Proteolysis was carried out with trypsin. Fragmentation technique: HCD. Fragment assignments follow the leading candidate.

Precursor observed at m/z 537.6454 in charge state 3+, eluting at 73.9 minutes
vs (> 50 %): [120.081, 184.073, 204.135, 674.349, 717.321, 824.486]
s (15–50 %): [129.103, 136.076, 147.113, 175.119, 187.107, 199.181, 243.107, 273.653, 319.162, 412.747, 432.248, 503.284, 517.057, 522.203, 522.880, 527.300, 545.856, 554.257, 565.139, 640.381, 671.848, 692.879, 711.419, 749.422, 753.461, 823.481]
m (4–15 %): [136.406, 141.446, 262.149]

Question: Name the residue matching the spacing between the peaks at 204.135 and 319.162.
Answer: The spacing of 115.027 matches aspartate (D), whose residue mass is 115.027.

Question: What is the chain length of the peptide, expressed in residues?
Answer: Number of residues: 16.

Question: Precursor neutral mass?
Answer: Computed: 1609.914 Da. Method: (m/z − 1.00728) × 3.

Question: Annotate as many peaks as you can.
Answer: y1 +K (147.113), y2 +G (204.135), y3 +D (319.162), y4 +I (432.248), y5 +A (503.284), y7 +GN (674.349), y14^2+ (692.879), y15^2+ +L (749.422), b7 (753.461), b8^2+ +A (412.747), y1-H2O (129.103), y2-NH3 (187.107), a2 (199.181), int(GNA) (243.107)

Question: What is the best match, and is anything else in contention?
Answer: LLGRVVDALGNAIDGK
Match confidence: 0.99

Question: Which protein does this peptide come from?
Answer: ATP synthase F(1) complex subunit alpha, mitochondrial (ATP5F1A, P25705, Homo sapiens), residues 146 to 161 (shared; other genes: 1).

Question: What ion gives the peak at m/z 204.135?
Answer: You are looking at y2 at m/z 204.135, which corresponds to the last 2 residues (GK), charge 1+.

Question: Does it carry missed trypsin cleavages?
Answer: 1, located after R4.

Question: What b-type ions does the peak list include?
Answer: b7 and b8.